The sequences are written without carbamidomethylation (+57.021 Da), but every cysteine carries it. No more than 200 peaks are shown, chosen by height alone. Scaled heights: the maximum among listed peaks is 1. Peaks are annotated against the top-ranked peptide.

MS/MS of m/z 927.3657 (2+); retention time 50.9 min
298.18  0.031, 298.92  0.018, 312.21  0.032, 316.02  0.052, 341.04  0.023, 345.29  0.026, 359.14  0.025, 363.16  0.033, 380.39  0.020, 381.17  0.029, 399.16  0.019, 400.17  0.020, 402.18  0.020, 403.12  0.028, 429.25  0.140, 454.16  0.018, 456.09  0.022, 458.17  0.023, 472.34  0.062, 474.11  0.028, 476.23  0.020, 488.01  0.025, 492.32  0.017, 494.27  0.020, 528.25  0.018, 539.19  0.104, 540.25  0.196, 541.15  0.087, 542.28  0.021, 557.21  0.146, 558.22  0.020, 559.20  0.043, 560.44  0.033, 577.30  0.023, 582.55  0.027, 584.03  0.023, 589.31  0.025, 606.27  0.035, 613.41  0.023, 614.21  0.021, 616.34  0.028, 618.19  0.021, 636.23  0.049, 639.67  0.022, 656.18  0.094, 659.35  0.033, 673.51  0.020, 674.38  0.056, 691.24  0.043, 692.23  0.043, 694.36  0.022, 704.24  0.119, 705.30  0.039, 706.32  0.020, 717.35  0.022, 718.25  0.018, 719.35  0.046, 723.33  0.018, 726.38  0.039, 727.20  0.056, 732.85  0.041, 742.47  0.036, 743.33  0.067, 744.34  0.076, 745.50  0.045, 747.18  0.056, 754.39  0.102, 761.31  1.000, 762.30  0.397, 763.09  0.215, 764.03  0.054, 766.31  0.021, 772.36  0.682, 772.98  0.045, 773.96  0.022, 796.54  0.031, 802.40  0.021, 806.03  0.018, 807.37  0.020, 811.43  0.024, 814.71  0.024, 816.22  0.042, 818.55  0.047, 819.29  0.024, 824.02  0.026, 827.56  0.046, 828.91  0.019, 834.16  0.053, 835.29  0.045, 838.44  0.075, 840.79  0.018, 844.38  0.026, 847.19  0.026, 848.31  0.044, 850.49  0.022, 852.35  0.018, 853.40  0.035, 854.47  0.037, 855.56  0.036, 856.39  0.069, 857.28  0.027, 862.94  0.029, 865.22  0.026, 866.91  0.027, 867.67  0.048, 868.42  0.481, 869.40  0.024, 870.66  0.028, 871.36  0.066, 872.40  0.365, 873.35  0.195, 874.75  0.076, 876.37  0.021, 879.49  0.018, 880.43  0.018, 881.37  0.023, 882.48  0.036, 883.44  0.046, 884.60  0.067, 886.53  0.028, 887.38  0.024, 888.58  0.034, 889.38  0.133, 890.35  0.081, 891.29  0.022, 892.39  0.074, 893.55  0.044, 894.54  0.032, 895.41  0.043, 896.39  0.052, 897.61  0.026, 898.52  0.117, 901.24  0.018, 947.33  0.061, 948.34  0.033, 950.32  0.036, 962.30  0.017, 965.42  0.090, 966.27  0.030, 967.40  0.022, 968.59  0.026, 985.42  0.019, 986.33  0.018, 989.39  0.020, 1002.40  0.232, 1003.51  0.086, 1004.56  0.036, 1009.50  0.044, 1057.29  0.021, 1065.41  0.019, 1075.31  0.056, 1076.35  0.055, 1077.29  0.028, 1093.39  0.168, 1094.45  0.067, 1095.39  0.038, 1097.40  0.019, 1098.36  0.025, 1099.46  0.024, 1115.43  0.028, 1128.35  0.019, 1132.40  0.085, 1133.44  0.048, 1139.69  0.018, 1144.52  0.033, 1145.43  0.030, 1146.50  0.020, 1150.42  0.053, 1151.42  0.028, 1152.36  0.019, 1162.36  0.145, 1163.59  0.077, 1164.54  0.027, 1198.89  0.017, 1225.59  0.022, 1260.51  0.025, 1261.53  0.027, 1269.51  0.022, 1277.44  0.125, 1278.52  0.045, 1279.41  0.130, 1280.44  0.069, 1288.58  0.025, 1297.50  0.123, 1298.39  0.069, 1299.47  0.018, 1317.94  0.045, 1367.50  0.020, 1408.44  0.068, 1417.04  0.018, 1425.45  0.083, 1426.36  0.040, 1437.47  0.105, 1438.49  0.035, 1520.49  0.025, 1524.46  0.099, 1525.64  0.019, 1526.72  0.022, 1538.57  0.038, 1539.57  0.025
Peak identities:
* 316.02 = y2 +CH
* 429.25 = y3 +I
* 557.21 = y4 +Q
* 704.24 = y5 +F
* 761.31 = y6 +G
* 889.38 = y7 +Q
* 1002.40 = y8 +L
* 1162.36 = y9 +C
* 1277.44 = y10 +D
* 1437.47 = y11 +C
* 1524.46 = y12 +S
* 577.30 = b5
* 692.23 = b6 +D
* 965.42 = b8 +CL
* 1093.39 = b9 +Q
* 1150.42 = b10 +G
* 1297.50 = b11 +F
* 1425.45 = b12 +Q
* 1538.57 = b13 +I
* 539.19 = y4-18
* 540.25 = y4-17
* 872.40 = y7-17
* 559.20 = b5-18
* 834.16 = b7-18
* 947.33 = b8-18
* 1075.31 = b9-18
* 1132.40 = b10-18
* 1279.41 = b11-18
* 1408.44 = b12-17
* 541.15 = y4-17 isotope
* 558.22 = y4 isotope
* 705.30 = y5 isotope
* 762.30 = y6 isotope
* 873.35 = y7-17 isotope
* 890.35 = y7 isotope
* 948.34 = b8-18 isotope
* 966.27 = b8 isotope
* 1003.51 = y8 isotope
* 1094.45 = b9 isotope
* 1151.42 = b10 isotope
* 1278.52 = y10 isotope
* 1298.39 = b11 isotope
* 1426.36 = b12 isotope
* 1438.49 = y11 isotope
* 1525.64 = y12 isotope
* 1539.57 = b13 isotope
Sequence: EAESCDCLQGFQICH (firm)
PTMs: only the fixed ones | Molecular formula: C74H112N22O28S3 | Monoisotopic mass: 1852.7179 Da | Error: -0.5 ppm | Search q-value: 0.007 | Measured neutral mass: 1852.717 Da | Cleavage: one end was not made by the enzyme | Residues whose order the peaks leave open: E1-E3, C14-H15

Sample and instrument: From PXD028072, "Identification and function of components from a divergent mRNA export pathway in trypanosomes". Species sampled: Trypanosoma cruzi Dm28c. Conditions of this sample: strain: Dm28c; genotype: wild type. The peptides come from proteins digested with trypsin. Instrument = LTQ Orbitrap XL ETD. Fragment tolerance: 0.5 m/z.